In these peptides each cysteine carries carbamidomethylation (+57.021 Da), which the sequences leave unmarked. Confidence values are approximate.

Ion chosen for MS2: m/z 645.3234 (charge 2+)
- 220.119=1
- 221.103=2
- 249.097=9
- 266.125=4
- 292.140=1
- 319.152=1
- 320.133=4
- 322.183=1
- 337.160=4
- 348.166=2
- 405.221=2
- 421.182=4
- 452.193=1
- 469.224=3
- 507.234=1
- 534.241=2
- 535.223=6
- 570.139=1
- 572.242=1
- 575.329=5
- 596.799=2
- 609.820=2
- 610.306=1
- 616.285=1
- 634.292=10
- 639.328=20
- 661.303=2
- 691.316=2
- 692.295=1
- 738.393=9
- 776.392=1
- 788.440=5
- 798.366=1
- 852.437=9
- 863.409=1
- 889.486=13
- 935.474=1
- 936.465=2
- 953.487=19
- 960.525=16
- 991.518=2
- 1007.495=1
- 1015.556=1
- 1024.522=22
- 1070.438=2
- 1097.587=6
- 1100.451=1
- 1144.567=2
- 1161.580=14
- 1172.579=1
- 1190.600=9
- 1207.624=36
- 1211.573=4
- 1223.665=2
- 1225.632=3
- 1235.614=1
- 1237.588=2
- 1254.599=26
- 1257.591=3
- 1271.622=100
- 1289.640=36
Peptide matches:
1. QHATNVGIM[Oxidation]FR (almost certain)
Mods: oxidation on M9 | Calculated mass: 1288.6346 Da | Precursor mass error: -1.9 ppm | Share of listed intensity explained: 52% | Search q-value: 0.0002 | Species: Mus musculus | Neutral mass: 1288.632 Da | Stretches of unproven order: G7-I8, F10-R11
What each peak is:
- 220.119=1 <unknown>
- 221.103=2 <unknown>
- 249.097=9 <b2-NH3>
- 266.125=4 <b2>
- 292.140=1 <unknown>
- 319.152=1 <b3-H2O>
- 320.133=4 <b3-NH3>
- 322.183=1 <y2>
- 337.160=4 <b3>
- 348.166=2 <unknown>
- 405.221=2 <y3-CH4SO>
- 421.182=4 <b4-NH3>
- 452.193=1 <y3-NH3>
- 469.224=3 <y3>
- 507.234=1 <unknown>
- 534.241=2 <b5-H2O>
- 535.223=6 <b5-NH3>
- 570.139=1 <unknown>
- 572.242=1 <unknown>
- 575.329=5 <y5-CH4SO>
- 596.799=2 <unknown>
- 609.820=2 <unknown>
- 610.306=1 <unknown>
- 616.285=1 <unknown>
- 634.292=10 <b6-NH3>
- 639.328=20 <y5>
- 661.303=2 <unknown>
- 691.316=2 <b7-NH3>
- 692.295=1 <unknown>
- 738.393=9 <y6>
- 776.392=1 <unknown>
- 788.440=5 <y7-CH4SO>
- 798.366=1 <unknown>
- 852.437=9 <y7>
- 863.409=1 <unknown>
- 889.486=13 <y8-CH4SO>
- 935.474=1 <y8-H2O>
- 936.465=2 <y8-NH3>
- 953.487=19 <y8>
- 960.525=16 <y9-CH4SO>
- 991.518=2 <unknown>
- 1007.495=1 <y9-NH3>
- 1015.556=1 <unknown>
- 1024.522=22 <y9>
- 1070.438=2 <unknown>
- 1097.587=6 <y10-CH4SO>
- 1100.451=1 <unknown>
- 1144.567=2 <y10-NH3>
- 1161.580=14 <y10>
- 1172.579=1 <unknown>
- 1190.600=9 <unknown>
- 1207.624=36 <unknown>
- 1211.573=4 <unknown>
- 1223.665=2 <unknown>
- 1225.632=3 <unknown>
- 1235.614=1 <unknown>
- 1237.588=2 <unknown>
- 1254.599=26 <unknown>
- 1257.591=3 <unknown>
- 1271.622=100 <unknown>
- 1289.640=36 <parent>

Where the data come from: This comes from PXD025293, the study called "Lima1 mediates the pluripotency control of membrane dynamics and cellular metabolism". The sample derives from Mus musculus. Recorded for this sample: treatment: proximity-dependent biotinylation of Lima1 interactors; extract: anti-biotin antibody enrichment of biotinylated peptides. enzyme=trypsin. These spectra were measured on timsTOF Pro. Note that fragments of known charge are reported as if singly charged.